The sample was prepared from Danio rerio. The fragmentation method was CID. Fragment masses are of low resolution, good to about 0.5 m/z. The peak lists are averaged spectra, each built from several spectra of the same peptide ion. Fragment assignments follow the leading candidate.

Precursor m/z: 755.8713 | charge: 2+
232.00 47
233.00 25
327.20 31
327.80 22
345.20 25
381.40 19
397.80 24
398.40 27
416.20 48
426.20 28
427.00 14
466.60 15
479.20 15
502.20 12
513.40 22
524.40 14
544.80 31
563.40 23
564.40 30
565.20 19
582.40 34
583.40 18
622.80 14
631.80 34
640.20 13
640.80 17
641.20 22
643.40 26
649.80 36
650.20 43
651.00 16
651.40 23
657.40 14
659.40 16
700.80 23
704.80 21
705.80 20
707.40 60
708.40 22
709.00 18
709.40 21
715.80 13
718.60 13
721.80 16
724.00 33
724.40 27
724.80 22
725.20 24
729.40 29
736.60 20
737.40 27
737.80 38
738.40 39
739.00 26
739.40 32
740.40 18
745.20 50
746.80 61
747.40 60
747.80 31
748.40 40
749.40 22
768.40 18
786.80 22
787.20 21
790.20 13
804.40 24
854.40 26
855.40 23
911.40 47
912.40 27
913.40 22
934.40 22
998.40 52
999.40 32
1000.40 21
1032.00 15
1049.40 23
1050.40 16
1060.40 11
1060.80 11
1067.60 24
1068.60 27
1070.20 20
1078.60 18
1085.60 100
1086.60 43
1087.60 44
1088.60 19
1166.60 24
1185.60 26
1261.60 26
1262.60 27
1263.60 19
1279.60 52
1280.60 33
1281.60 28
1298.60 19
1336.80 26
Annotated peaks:
232.00 y2
345.20 y3
416.20 y4
563.40 y5
650.20 y6
707.40 y7
854.40 y8
911.40 y9
998.40 y10
1085.60 y11
1298.60 y13
649.80 y13^2
327.20 b3
426.20 b4
513.40 b5
657.40 b7
804.40 b8
1279.60 b13
1336.80 b14
582.40 b6-H2O
1261.60 b13-H2O
1262.60 b13-NH3
1166.60 b12 or y12-H2O
746.80 precursor-H2O^2
708.40 y7 13C
912.40 y9 13C
999.40 y10 13C
1086.60 y11 13C
1263.60 b13-NH3 13C
1280.60 b13 13C
Shortlist:
#1 LVNVSSGM[Oxidation]GSM[Oxidation]ALGR | 0.99
Formula: C60H107N19O22S2; Calculated monoisotopic mass: 1509.7279 Da; Matched intensity: 40%; Order not shown by the fragments: L1-V2